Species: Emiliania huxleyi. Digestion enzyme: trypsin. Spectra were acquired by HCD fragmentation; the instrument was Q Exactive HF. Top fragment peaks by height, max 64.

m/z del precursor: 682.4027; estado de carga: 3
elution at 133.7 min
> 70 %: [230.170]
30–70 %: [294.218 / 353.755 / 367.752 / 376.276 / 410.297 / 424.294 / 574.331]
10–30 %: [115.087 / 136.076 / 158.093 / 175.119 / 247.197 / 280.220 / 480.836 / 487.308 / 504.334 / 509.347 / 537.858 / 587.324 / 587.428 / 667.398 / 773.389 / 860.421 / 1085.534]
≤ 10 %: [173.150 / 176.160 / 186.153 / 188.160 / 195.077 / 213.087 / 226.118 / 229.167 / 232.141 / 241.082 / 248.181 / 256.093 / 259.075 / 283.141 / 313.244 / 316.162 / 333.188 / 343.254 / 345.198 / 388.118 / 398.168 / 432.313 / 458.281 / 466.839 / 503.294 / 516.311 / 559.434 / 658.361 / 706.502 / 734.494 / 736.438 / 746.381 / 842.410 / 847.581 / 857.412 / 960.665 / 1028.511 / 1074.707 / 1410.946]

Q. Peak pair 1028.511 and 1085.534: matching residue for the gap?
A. The interval measures 57.023 and matches glycine (G), residue mass 57.021.

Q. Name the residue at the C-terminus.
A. R, that is, arginine.

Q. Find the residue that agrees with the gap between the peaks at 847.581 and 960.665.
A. A gap of 113.084 fits leucine or isoleucine (L/I), residue mass 113.084.

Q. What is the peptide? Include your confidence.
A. (tmt)-K(tmt)FIIGGPQGDAGLTGR, probability 0.99

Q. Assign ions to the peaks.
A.
158.093,y1-NH3
175.119,y1
230.170,whole tag
232.141,y2
283.141,internal-GPQ
294.218,b1++
316.162,y3-NH3
333.188,y3
367.752,b2++
398.168,internal-PQGD
424.294,b3++
480.836,b4++
503.294,y5
509.347,b5++
537.858,b6++
559.434,a1
574.331,y6
587.428,b1
706.502,a2
734.494,b2
736.438,b10++
746.381,y8
847.581,b3
857.412,y9-NH3
960.665,b4
1028.511,y11
1074.707,b6
1085.534,y12

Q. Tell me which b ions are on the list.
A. b1, b2, b3, b4, b5, b6 and b10.